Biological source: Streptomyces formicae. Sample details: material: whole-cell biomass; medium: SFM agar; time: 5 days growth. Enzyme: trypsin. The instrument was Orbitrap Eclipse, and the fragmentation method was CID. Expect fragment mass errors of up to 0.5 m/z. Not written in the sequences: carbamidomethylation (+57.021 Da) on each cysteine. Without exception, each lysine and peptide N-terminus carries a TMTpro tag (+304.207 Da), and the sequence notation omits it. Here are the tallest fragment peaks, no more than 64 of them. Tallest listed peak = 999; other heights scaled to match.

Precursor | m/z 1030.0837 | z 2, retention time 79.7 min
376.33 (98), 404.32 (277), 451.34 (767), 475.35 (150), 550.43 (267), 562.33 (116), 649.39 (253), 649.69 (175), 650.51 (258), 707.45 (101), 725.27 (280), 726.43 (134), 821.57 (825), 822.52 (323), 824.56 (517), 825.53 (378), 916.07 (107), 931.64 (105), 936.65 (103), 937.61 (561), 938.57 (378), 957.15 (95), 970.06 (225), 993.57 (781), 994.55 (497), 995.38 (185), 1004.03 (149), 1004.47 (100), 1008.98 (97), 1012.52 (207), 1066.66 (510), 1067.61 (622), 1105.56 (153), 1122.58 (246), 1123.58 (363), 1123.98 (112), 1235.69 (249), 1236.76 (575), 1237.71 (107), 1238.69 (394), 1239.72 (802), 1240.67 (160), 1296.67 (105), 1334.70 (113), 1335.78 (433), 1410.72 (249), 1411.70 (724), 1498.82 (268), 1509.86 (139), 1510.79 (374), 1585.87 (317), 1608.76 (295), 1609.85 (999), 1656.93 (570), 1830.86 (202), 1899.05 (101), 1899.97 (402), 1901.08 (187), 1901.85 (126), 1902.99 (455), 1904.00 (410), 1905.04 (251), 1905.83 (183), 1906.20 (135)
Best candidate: VASYVLEGDGDVVK, 0.99
Calculated mass: 2058.1494 Da | Mass error: +1.7 ppm | Bond coverage: 12 of 13 | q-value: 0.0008 | Protein's organism: Streptomyces formicae | Specificity: one end was not made by the enzyme
Fragment ions: 451.34: y1, 550.43: y2, 649.39: y3, 821.57: y5, 936.65: y6, 993.57: y7, 1122.58: y8, 1235.69: y9, 1334.70: y10, 404.32: b1, 475.35: b2, 562.33: b3, 824.56: b5, 937.61: b6, 1066.66: b7, 1123.58: b8, 1238.69: b9, 1410.72: b11, 1509.86: b12, 1608.76: b13, 707.45: b4-H2O, 376.33: a1, 1105.56: y8-NH3 or b8-H2O, 822.52: y5 isotope, 938.57: b6 isotope, 994.55: y7 isotope